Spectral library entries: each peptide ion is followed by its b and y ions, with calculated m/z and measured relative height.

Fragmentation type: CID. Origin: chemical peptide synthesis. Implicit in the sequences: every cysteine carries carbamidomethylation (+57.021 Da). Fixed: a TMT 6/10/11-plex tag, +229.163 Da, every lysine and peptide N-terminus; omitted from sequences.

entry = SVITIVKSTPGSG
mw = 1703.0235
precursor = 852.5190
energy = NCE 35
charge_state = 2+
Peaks
> 317.146/10 y4
> 416.271/13 b2
> 418.193/1 y5
> 529.355/15 b3
> 600.410/21 b7(2+)
> 630.402/18 b4
> 643.926/29 b8(2+)
> 644.887/3 y11(2+)
> 694.422/100 y12(2+)
> 742.976/2 b10(2+)
> 743.486/14 b5
> 771.487/11 b11(2+)
> 815.003/15 b12(2+)
> 842.555/7 b6
> 862.483/10 y7
> 961.552/18 y8
> 1074.636/8 y9
> 1175.683/18 y10
> 1199.813/5 b7
> 1286.845/3 b8
> 1288.767/9 y11
> 1387.836/9 y12
//

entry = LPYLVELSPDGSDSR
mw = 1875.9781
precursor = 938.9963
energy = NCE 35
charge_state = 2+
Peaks
> 262.151/4 y2
> 343.254/28 b1
> 440.307/1 b2
> 521.231/50 y5
> 603.370/8 b3
> 636.258/2 y6
> 716.454/21 b4
> 733.311/16 y7
> 767.873/5 y14(2+)
> 815.523/19 b5
> 820.343/18 y8
> 944.565/15 b6
> 1057.650/19 b7
> 1062.470/18 y10
> 1144.682/20 b8
> 1161.538/17 y11
> 1274.622/9 y12
> 1356.761/38 b10
> 1437.686/3 y13
> 1500.815/1 b12
> 1534.738/100 y14
> 1615.842/30 b13
> 1702.874/2 b14
//

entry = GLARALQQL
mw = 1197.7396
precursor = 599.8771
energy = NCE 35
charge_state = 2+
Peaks
> 260.160/2 y2
> 287.192/5 b1
> 314.211/8 b4(2+)
> 349.729/2 b5(2+)
> 400.276/10 b2
> 406.271/8 b6(2+)
> 456.785/10 y8(2+)
> 470.301/40 b7(2+)
> 471.313/10 b3
> 534.330/100 b8(2+)
> 627.414/8 b4
> 698.451/2 b5
> 728.441/5 y6
> 799.478/10 y7
> 811.535/10 b6
> 912.562/8 y8
> 939.594/15 b7
//

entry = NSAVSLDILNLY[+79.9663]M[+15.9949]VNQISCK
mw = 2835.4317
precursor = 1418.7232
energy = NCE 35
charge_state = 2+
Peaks
> 431.245/2 b2
> 502.282/7 b3
> 536.306/2 y2
> 601.351/10 b4
> 623.338/8 y3
> 688.383/6 b5
> 736.422/5 y4
> 801.467/6 b6
> 847.896/2 y11(2+)
> 864.481/4 y5
> 916.494/39 b7
> 960.980/3 y13(2+)
> 978.524/11 y6
> 1029.578/22 b8
> 1075.035/2 y15(2+)
> 1077.592/5 y7
> 1118.551/2 y16(2+)
> 1142.662/25 b9
> 1203.604/2 y18(2+)
> 1224.628/9 y8
> 1247.120/1 y19(2+)
> 1256.705/13 b10
> 1369.789/100 b11
> 1467.657/9 y9
> 1580.742/8 y10
> 1612.818/5 b12
> 1694.784/15 y11
> 1759.854/2 b13
> 1807.869/8 y12
> 1858.922/5 b14
> 1920.953/14 y13
> 1972.965/4 b15
//

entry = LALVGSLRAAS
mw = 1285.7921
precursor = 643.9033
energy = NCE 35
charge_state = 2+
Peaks
> 248.124/1 y3
> 343.254/46 b1
> 404.225/3 y4
> 414.291/56 b2
> 472.780/2 y10(2+)
> 517.309/6 y5
> 520.345/100 b8(2+)
> 527.375/71 b3
> 555.863/37 b9(2+)
> 591.382/66 b10(2+)
> 604.341/8 y6
> 626.444/67 b4
> 661.363/50 y7
> 683.465/19 b5
> 760.431/53 y8
> 770.497/27 b6
> 873.515/47 y9
> 883.581/13 b7
> 944.552/87 y10
> 1039.682/2 b8
> 1110.720/1 b9
//

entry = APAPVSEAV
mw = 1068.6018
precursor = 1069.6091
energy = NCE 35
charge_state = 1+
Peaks
> 301.207/4 b1
> 398.260/5 b2
> 405.198/1 y4
> 469.297/44 b3
> 566.350/3 b4
> 601.319/50 y6
> 665.418/50 b5
> 672.356/3 y7
> 752.450/22 b6
> 769.409/99 y8
> 881.493/100 b7
> 952.530/76 b8
//

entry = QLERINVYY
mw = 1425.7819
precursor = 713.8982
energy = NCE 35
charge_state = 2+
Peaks
> 345.145/9 y2
> 358.229/12 b1
> 378.732/6 b4(2+)
> 435.274/1 b5(2+)
> 444.213/3 y3
> 471.313/7 b2
> 478.745/4 y7(2+)
> 492.295/32 b6(2+)
> 541.830/27 b7(2+)
> 600.355/17 b3
> 623.361/100 b8(2+)
> 756.457/3 b4
> 827.441/12 y6
> 869.541/2 b5
> 956.484/5 y7
> 983.584/4 b6
> 1069.568/11 y8
> 1082.652/12 b7
> 1245.715/2 b8
//

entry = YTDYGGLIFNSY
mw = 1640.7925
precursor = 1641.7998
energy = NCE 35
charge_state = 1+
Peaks
> 494.281/3 b2
> 609.308/46 b3
> 772.371/20 b4
> 829.393/20 b5
> 886.414/48 b6
> 999.498/87 b7
> 1033.499/3 y9
> 1112.583/100 b8
> 1249.573/2 y11
> 1259.651/47 b9
> 1373.694/48 b10
> 1460.726/25 b11
//

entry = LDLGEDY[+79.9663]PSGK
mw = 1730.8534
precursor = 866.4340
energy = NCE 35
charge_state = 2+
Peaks
> 343.254/13 b1
> 376.276/15 y1
> 433.297/19 y2
> 458.281/100 b2
> 488.223/1 y6(2+)
> 520.329/6 y3
> 571.365/25 b3
> 617.382/41 y4
> 628.387/15 b4
> 757.429/32 b5
> 860.412/13 y5
> 872.456/63 b6
> 975.439/24 y6
> 1115.486/23 b7
> 1161.503/27 y8
> 1212.539/2 b8
> 1274.587/47 y9
> 1299.571/1 b9
> 1356.592/4 b10
> 1389.614/13 y10
//

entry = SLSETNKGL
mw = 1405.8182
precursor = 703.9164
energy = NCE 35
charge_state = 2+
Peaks
> 317.202/27 b1
> 430.286/23 b2
> 489.277/3 y7(2+)
> 517.318/20 b3
> 545.819/1 y8(2+)
> 546.381/16 y3
> 609.858/100 b7(2+)
> 638.369/61 b8(2+)
> 646.361/49 b4
> 660.424/19 y4
> 747.409/11 b5
> 761.472/52 y5
> 861.452/15 b6
> 890.514/18 y6
> 977.547/54 y7
> 1090.631/25 y8
//

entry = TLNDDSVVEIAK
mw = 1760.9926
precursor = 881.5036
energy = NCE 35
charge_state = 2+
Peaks
> 331.218/8 b1
> 376.276/20 y1
> 444.302/8 b2
> 447.313/22 y2
> 558.345/9 b3
> 560.397/24 y3
> 673.372/57 b4
> 689.440/26 y4
> 716.398/2 y11(2+)
> 788.399/100 b5
> 887.576/2 y6
> 974.499/86 b7
> 1073.568/20 b8
> 1089.635/43 y8
> 1202.610/24 b9
> 1204.662/9 y9
> 1315.694/12 b10
> 1318.705/11 y10
> 1386.731/11 b11
> 1431.789/8 y11
//

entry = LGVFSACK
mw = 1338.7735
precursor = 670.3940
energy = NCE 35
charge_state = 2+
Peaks
> 343.254/27 b1
> 376.276/16 y1
> 400.276/40 b2
> 499.344/64 b3
> 536.306/32 y2
> 607.344/25 y3
> 646.413/33 b4
> 694.376/52 y4
> 733.445/22 b5
> 804.482/15 b6
> 841.444/100 y5
> 940.512/13 y6
> 964.512/9 b7
> 997.534/76 y7
//